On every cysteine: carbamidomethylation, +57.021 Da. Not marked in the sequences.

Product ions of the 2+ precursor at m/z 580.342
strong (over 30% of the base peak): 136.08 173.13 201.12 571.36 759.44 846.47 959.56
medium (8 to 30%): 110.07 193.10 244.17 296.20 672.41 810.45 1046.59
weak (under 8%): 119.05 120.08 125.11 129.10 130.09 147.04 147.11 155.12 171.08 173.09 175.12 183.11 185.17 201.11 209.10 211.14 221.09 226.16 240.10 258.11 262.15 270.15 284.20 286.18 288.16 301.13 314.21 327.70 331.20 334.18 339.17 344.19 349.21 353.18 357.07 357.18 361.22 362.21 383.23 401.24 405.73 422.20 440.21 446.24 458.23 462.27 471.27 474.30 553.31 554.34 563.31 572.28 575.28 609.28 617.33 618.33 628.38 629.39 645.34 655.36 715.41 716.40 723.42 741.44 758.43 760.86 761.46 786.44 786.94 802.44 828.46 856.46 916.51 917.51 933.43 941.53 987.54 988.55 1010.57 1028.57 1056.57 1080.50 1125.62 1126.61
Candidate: LSLSSTPLVSR
Probability correct: 0.99
PTMs: none
Chemical formula: C50H90N14O17
Backbone bonds with an ion: 10 of 10
Protein match: Transmembrane and coiled-coil domain-containing protein 3 (TMCO3, Q6UWJ1)
Position in protein: 387-397
Species: Homo sapiens
Neutral mass: 1158.669 Da
Ion assignments: a2 (173.13); y1 (175.12); b2-H2O (183.11); b2 (201.12); int(PL) (211.14); y2 (262.15); int(SLS-H2O) (270.15); y5²⁺ (286.18); int(SLS) (288.16); b3-H2O (296.20); b3 (314.21); y6-H2O²⁺ (327.70); y3-NH3 (344.19); y3 (361.22); b4-H2O (383.23); b4 (401.24); y9-H2O²⁺ (471.27); y4 (474.30); y5 (571.36); y6 (672.41); y7 (759.44); y8-H2O (828.46); y8 (846.47); y9 (959.56); y10-H2O (1028.57); y10 (1046.59)

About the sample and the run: The origin of the sample is Homo sapiens. The fragmentation method was HCD.